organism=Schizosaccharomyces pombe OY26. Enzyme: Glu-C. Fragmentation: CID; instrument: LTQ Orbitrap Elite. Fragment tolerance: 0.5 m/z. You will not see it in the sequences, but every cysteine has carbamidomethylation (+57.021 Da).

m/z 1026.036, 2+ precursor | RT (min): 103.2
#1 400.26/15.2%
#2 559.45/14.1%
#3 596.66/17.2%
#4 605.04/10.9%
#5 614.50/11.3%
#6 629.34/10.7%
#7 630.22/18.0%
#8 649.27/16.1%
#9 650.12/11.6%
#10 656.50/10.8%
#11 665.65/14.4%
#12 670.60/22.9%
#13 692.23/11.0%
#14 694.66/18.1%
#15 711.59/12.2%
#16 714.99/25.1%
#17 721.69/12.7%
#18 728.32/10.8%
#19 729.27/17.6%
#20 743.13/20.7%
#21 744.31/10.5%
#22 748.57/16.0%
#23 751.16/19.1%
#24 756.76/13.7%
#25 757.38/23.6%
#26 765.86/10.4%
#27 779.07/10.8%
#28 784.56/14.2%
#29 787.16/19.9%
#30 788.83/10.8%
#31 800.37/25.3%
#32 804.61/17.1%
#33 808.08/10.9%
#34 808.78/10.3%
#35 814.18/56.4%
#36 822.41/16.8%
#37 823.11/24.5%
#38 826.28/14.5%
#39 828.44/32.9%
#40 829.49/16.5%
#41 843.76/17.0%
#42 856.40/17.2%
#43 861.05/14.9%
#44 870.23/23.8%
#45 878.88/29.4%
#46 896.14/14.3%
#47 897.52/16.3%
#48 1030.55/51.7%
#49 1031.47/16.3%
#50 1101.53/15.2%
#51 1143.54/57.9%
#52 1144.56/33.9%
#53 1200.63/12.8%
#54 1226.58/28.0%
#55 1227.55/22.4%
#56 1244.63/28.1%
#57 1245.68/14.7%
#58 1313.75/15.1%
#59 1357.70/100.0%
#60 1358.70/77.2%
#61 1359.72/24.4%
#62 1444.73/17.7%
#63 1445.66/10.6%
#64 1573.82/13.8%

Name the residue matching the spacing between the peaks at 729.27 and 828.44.
The gap comes to 99.17. The residue that fits is valine (V), residue mass 99.07.

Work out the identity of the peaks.
  729.27 b6
  800.37 a7
  828.44 b7
  829.49 b7 iso1
  897.52 b8-H2O
  1030.55 b9
  1031.47 b9 iso1
  1143.54 b10
  1144.56 b10 iso1
  1226.58 b11-H2O
  1227.55 b11-H2O iso1
  1244.63 b11
  1245.68 b11 iso1
  1357.70 b12
  1358.70 b12 iso1
  1444.73 b13
  1445.66 b13 iso1

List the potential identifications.
(+42.01)-TEKARTVSDLTISQAIFE
Conf.: firm

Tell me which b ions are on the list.
b6, b7, b9, b10, b11, b12 and b13.

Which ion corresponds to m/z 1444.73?
m/z 1444.73, ion b13, the first 13 residues (TEKARTVSDLTIS), charge 1+.

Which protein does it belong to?
26S proteasome regulatory subunit rpn7 (rpn7, Q10335), residues 2 to 19.